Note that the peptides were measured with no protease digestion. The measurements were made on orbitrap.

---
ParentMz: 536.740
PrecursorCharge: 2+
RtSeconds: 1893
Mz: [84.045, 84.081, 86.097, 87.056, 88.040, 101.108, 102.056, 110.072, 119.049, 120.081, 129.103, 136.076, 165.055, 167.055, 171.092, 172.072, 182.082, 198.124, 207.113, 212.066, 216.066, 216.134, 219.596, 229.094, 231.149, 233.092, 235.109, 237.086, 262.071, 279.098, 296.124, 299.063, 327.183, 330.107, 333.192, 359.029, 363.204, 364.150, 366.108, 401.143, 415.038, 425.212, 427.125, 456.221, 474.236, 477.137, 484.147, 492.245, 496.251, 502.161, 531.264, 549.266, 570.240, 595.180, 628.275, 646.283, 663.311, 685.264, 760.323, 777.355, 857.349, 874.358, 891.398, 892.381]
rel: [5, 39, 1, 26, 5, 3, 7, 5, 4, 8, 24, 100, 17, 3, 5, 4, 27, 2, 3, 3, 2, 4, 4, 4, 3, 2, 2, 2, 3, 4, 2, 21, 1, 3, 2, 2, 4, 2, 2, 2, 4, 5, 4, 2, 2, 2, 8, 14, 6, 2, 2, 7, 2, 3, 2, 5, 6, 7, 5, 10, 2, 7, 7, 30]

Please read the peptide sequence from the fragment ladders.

The precursor's neutral mass is 1071.465 Da, given m/z 536.740 and charge 2+.

The y ladder begins at 19.018 (water plus a proton) and is read from the C-terminus:
y1 182.082: +163.064 = Y
y2 296.124: +114.042 = N
y(n) 857.349: +561.225 = a gap of unknown composition
MH+ exceeds the last y ion by 215.12, corresponding to a mass that would fit K + S

b ladder, read from the N-terminal end, beginning with a proton (1.007):
b2 216.134: +215.127 = a mass that would fit K + S
b3 363.204: +147.070 = F
b4 492.245: +129.041 = E
b5 549.266: +57.021 = G
b6 663.311: +114.045 = N
b7 777.355: +114.044 = N
b8 891.398: +114.043 = N
From the final b ion to the whole peptide (MH+ minus water): 163.06 = Y

That gives [215.127]FEGNNNY; these steps do not settle the rest.

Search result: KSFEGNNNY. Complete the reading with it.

215.127 Da is KS, whose residues add up to 215.127.
Whole peptide: calculated 1071.462 Da, measured 1071.465.

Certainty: very high, 99%
Peak annotations: {"imm. E-H2O": 84.045, "imm. K-NH3": 84.081, "imm. N": 87.056, "a(1)": 101.108, "imm. E": 102.056, "imm. F": 120.081, "imm. Y": 136.076, "internal GN": 172.072, "y(1)": 182.082, "b(2)-H2O": 198.124, "internal SF-CO": 207.113, "b(2)": 216.134, "internal NN": 229.094, "internal SF": 235.109, "y(2)-NH3": 279.098, "y(2)": 296.124, "b(3)": 363.204, "internal SFE": 364.150, "b(4)-H2O": 474.236, "b(4)": 492.245, "b(5)": 549.266, "b(6)-NH3": 646.283, "b(6)": 663.311, "b(7)-NH3": 760.323, "b(7)": 777.355, "y(7)": 857.349, "b(8)": 891.398}